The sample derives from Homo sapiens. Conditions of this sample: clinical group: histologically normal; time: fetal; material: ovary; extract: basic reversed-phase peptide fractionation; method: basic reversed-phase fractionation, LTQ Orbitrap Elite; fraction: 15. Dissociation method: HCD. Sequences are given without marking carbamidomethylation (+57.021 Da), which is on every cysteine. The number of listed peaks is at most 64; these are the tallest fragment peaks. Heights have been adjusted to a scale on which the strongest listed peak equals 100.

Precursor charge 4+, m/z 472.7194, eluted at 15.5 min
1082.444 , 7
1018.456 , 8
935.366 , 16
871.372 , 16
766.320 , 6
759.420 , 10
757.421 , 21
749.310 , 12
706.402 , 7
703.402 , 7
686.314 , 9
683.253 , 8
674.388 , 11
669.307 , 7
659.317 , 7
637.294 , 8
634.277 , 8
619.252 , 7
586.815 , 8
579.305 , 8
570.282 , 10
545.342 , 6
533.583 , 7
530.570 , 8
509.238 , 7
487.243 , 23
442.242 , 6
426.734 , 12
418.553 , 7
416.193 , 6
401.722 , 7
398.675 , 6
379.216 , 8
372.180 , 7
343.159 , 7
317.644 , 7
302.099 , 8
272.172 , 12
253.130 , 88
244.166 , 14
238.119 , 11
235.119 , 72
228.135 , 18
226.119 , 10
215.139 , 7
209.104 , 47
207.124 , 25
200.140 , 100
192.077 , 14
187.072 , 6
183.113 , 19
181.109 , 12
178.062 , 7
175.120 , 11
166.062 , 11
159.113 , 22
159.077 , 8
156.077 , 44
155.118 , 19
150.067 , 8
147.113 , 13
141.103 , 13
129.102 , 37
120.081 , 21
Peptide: NIAHQNKFGEDM(+15.99)PHPH - 0.99
Precursor mass error: +0.1 ppm; Share of listed intensity explained: 46%; Cleavages seen: 9 of 15; Source protein: Protein deacetylase HDAC6 (HDAC6, Q9UBN7); Organism: Homo sapiens; Residues the ladder does not order: N1-I2, H4-K7, G9-E10, P13-H14
Labelled peaks: y1 (156.077), y2 (253.130), y4 (487.243), y5 (634.277), y5^2 (317.644), y6 (749.310), y8 (935.366), y9 (1082.444), y13^3 (530.570), b2 (228.135), b10^2 (570.282), y2-H2O (235.119), y3-H2O (372.180), y8-CH4SO (871.372), a2 (200.140), int. GED (302.099), imm(F) (120.081)